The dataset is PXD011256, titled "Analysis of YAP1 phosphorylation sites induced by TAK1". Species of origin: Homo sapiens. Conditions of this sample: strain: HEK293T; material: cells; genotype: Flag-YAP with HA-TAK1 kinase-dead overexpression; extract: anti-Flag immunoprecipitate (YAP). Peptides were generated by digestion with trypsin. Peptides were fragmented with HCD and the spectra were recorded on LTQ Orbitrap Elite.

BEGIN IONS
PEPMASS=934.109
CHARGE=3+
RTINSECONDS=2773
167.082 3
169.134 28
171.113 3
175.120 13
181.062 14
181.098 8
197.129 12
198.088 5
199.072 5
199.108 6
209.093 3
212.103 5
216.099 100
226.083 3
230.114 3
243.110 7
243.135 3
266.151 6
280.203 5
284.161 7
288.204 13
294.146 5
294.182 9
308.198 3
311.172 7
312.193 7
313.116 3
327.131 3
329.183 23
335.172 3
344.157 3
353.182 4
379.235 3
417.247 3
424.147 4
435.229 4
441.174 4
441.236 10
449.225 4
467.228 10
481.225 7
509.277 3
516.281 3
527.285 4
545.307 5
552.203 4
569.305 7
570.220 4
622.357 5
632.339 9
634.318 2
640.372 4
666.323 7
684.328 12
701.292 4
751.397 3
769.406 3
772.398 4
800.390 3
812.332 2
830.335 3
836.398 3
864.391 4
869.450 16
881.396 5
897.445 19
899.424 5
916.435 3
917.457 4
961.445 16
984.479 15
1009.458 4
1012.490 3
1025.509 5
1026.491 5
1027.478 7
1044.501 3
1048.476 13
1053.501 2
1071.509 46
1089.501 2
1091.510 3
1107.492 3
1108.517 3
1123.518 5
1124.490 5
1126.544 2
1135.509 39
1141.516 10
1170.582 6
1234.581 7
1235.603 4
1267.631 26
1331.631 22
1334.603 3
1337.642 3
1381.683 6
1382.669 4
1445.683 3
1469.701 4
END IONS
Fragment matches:
175.120	y1 +R
288.204	y2 +L
417.247	y3 +E
545.307	y4 +Q
864.391	y7 +GM[Oxidation]S[Formyl]
961.445	y8 +P
481.225	y8++
1048.476	y9 +S
1135.509	y10 +S
1234.581	y11 +V
1331.631	y12 +P
666.323	y12++
1445.683	y13 +N
216.099	b2 +SQ
329.183	b3 +L
527.285	b5 +PT
640.372	b6 +L
769.406	b7 +E
1012.490	b9 +QD
1126.544	b11 +GG
1469.701	b14 +TQN
800.390	y7-CH4SO
897.445	y8-CH4SO
449.225	y8-CH4SO++
984.479	y9-CH4SO
1071.509	y10-CH4SO
1170.582	y11-CH4SO
1267.631	y12-CH4SO
634.318	y12-CH4SO++
1381.683	y13-CH4SO
198.088	b2-H2O
199.072	b2-NH3
311.172	b3-H2O
509.277	b5-H2O
622.357	b6-H2O
751.397	b7-H2O
1108.517	b11-H2O
1337.642	b13-H2O
169.134	PV-CO internal
171.113	PT-CO internal
181.098	PT-H2O internal
197.129	PV internal
199.108	PT internal
212.103	NP internal
230.114	TQ internal
243.110	QN internal
243.135	LE internal
266.151	PVS-H2O internal
284.161	PVS internal
294.182	LPT-H2O internal
312.193	LPT internal
344.157	TQN internal
441.236	PTLE internal
Peptide call: SQLPTLEQDGGTQNPVSSPGM[Oxidation]S[Formyl]QELR (very low) / SQLPTLEQDGGTQNPVSS[Formyl]PGM[Oxidation]SQELR (very low)